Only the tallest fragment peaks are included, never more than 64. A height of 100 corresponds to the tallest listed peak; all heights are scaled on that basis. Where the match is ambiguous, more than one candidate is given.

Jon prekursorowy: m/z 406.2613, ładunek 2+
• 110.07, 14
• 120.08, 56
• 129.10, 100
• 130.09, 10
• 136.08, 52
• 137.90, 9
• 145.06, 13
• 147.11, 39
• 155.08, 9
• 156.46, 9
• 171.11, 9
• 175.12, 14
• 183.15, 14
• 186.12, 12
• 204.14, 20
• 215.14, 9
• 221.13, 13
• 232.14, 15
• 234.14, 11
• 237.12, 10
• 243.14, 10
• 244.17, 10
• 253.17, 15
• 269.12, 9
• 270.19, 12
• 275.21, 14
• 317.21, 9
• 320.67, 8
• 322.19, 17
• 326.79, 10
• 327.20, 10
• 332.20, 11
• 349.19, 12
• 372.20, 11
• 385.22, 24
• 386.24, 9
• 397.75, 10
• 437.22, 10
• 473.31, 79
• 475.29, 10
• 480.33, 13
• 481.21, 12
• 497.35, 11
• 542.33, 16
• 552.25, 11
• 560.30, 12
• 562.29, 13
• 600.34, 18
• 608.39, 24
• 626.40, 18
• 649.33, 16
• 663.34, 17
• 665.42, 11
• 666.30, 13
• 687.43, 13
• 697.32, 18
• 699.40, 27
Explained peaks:
* 147.11 = y1 +K
* 204.14 = y2 +G
* 332.20 = y3 +Q
* 542.33 = y5 +PL
* 270.19 = b2 +LR
* 480.33 = b4 +PL
* 608.39 = b5 +Q
* 665.42 = b6 +G
* 129.10 = y1-H2O
* 130.09 = y1-NH3
* 186.12 = y2-H2O
* 253.17 = b2-NH3
* 397.75 = prec-NH3++
Assignment: LRPLQGK
Assignment confidence: 0.99
PTMs: none
Chemical formula: C36H66N12O9
Precursor error: +0.6 ppm
Backbone bonds with an ion: 4 of 6
Source protein: Uncharacterized protein (Celly_2740, F0RAY0)
Position in protein: 113-119
Protein's organism: Cellulophaga lytica
Measured neutral mass: 810.508 Da

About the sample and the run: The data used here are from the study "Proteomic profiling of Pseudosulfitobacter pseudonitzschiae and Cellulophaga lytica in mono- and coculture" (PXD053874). The study covers Cellulophaga lytica and Pseudosulfitobacter pseudonitzschiae. Conditions of this sample: material: cells from agar colonies; medium: RMAR agar (1.2% agar). The digesting enzyme was trypsin. MS2 spectra: HCD, acquired on Orbitrap Exploris 480.